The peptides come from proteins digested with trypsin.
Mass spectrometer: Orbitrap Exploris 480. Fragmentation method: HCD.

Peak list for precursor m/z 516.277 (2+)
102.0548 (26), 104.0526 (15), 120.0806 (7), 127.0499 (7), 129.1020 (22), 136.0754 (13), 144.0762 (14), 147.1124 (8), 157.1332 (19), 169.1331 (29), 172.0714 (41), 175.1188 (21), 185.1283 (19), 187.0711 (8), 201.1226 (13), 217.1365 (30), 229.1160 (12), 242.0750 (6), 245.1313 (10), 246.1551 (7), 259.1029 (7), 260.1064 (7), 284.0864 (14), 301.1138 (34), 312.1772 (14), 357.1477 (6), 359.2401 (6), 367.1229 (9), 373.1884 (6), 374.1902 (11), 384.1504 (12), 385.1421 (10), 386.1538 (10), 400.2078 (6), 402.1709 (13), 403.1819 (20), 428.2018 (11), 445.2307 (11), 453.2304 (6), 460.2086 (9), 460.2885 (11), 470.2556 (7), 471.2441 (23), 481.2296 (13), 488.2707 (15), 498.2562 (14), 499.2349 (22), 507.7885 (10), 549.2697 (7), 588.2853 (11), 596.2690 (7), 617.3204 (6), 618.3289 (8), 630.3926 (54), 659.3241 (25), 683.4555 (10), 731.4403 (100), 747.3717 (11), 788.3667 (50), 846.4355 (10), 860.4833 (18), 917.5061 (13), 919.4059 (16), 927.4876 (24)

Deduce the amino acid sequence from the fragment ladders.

The 2+ precursor ion, m/z 516.277, has neutral mass 1030.539 Da.

The y-ion series, read from the C-terminus, with a start of 19.018 (water plus a proton):
y1 175.1188: +156.1010 = R
y2 246.1551: +71.0363 = A
y3 359.2401: +113.0850 = L/I
y4 460.2885: +101.0484 = T
y6 630.3926: +170.1041 = possibly A + V, or G + L/I
y7 731.4403: +101.0477 = T
y8 860.4833: +129.0430 = E
y9 917.5061: +57.0228 = G
Interval from the last y ion to the full peptide (MH+): 114.04 = N

b series, N-terminal end first, starting from the mass of a proton (1.007):
b2 172.0714: +171.0641 = possibly G + N
b3 301.1138: +129.0424 = E

Together the steps give NGET[170.1041]TLAR, with each open stretch written as its mass. Any L could be I.

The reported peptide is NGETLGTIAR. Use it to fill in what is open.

LG weighs 170.106, for the gap of 170.1041.
Calculated mass 1030.541 Da; observed 1030.539 Da.

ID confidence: very high
Fragment annotation: 175.12 = y1, 246.16 = y2, 359.24 = y3, 460.29 = y4, 630.39 = y6, 731.44 = y7, 860.48 = y8, 917.51 = y9, 172.07 = b2, 301.11 = b3, 284.09 = b3-NH3, 384.15 = b4-H2O, 144.08 = a2, 102.05 = imm E
Looks chimeric with: LMEAFEHR [z=2] - 245.13 = b2, 312.18 = y2, 588.29 = y4, 659.32 = y5, 788.37 = y6, 919.41 = y7